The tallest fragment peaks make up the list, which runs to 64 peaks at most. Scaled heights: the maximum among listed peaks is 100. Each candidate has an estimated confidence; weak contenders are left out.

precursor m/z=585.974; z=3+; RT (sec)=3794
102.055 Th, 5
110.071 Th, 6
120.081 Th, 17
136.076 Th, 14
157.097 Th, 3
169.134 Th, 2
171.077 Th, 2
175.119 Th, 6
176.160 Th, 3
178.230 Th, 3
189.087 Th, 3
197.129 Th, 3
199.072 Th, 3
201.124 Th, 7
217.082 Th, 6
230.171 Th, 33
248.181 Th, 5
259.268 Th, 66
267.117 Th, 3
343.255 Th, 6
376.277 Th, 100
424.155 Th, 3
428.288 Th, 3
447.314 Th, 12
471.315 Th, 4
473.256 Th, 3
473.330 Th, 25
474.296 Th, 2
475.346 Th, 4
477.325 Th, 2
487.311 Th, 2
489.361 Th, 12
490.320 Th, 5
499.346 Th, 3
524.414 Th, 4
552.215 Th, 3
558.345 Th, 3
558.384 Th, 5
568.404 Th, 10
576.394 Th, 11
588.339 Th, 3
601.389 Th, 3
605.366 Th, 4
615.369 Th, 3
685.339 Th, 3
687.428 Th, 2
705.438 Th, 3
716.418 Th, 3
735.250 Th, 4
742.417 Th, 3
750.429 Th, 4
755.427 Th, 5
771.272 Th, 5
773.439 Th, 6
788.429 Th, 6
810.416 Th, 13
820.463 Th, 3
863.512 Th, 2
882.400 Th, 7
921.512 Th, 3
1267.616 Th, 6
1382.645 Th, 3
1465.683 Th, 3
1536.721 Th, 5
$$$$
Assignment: M(+15.99)FEQLGITDESLK(+229.16)
Confidence: 99%
Next best: none
Monoisotopic mass: 1754.8963 Da
Bonds covered: 8 of 12
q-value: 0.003
Organism: Bacillus subtilis
Residues whose order the peaks leave open: M1-E3, L5-I7
Peak annotations: imm E 102.055 | imm F 120.081 | whole tag 230.171 | a2 267.117 | y1 376.277 | b3 424.155 | y2 489.361 | b4 552.215 | y3-H2O 558.384 | y3 576.394 | y4-H2O 687.428 | y4 705.438 | y5 820.463 | y6 921.512

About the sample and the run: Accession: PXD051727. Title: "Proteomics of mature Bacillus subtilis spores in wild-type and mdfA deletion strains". Source organism: Bacillus subtilis PY79. The sample: strain: PY79; material: mature spores; extract: high pH reversed-phase peptide fraction; fraction: 2. The digest was prepared with trypsin. The mass spectrometer was Orbitrap Fusion.